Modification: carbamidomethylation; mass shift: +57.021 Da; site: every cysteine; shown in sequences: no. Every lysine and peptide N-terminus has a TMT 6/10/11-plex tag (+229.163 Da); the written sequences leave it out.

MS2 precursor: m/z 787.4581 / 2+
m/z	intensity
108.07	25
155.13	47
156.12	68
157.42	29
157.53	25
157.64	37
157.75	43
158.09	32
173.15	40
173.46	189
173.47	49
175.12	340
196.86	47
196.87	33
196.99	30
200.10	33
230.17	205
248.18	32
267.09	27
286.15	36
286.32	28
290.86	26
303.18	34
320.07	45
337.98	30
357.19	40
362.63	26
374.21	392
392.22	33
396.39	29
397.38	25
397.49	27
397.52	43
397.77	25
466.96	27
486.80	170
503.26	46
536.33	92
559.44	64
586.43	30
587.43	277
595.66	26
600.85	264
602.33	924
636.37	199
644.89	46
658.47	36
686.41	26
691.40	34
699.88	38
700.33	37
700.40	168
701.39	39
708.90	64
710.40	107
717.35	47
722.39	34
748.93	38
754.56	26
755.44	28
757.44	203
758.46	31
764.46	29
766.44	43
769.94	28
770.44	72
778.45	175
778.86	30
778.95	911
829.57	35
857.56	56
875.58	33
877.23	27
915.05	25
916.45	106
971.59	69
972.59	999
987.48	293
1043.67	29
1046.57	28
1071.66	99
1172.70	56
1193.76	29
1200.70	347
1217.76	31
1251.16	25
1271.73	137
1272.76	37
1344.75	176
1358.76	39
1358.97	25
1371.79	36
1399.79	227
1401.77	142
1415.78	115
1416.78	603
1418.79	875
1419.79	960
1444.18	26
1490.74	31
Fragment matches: 175.12 (y1); 303.18 (y2); 374.21 (y3); 503.26 (y4); 602.33 (y5); 717.35 (y6); 916.45 (y8); 987.48 (y9); 587.43 (b1); 658.47 (b2); 857.56 (b4); 972.59 (b5); 486.80 (b5++); 1071.66 (b6); 536.33 (b6++); 1200.70 (b7); 600.85 (b7++); 1271.73 (b8); 636.37 (b8++); 1399.79 (b9); 700.40 (b9++); 158.09 (y1-NH3); 286.15 (y2-NH3); 357.19 (y3-NH3); 691.40 (b9-H2O++); 559.44 (a1); 829.57 (a4); 1043.67 (a6); 1172.70 (a7); 1371.79 (a9); 778.45 (parent-H2O++); 778.95 (parent-NH3++); 200.10 (int. AQ); 230.17 (whole tag)
Proposed sequence: KAQADVEAQR, probability 99%
Modifications: only the fixed ones
Chemical formula: C61[13C]8H118N18[15N]2O21
Calculated mass: 1572.8989 Da
Explained intensity: 56%
Bonds covered: 8 of 9
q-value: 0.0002
Source protein: Eukaryotic translation initiation factor 3 subunit M (CTHT_0054340, G0SBP8)
Species: Chaetomium thermophilum
Neutral mass: 1572.902 Da

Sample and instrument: This one is from Thermochaetoides thermophila. The sample: strain: CGMCC 3.17990; material: mycelium; medium: CCM medium; time: 3 days growth; temperature: 30, 50 and 55 °C mixed in one TMT set; fraction: 15. The protein sample was treated with trypsin for digestion. Fragmentation by HCD; spectra measured on Q Exactive Plus.